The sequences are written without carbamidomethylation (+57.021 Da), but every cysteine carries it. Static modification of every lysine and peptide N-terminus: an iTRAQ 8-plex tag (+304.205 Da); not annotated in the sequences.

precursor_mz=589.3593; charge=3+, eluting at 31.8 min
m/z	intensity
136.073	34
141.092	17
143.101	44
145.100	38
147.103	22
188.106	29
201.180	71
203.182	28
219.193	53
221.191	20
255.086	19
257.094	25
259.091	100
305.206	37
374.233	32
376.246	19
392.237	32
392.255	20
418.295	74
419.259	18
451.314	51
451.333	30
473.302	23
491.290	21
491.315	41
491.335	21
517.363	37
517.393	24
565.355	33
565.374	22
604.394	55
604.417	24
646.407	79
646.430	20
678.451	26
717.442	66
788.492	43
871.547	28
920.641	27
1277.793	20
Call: LVEAATAQLNK [99%]
Mods: only the fixed ones
Chemical formula: C64[13C]14H136N20[15N]2O23
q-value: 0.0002
Peak identities:
b1	418.30
y1	451.31
b2	517.36
y2	565.36
b3	646.41
y3	678.45
b4	717.44
b5	788.49

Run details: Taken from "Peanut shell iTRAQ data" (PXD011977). Material from Arachis hypogaea was analysed. The protease here was trypsin. Spectra from TripleTOF 5600.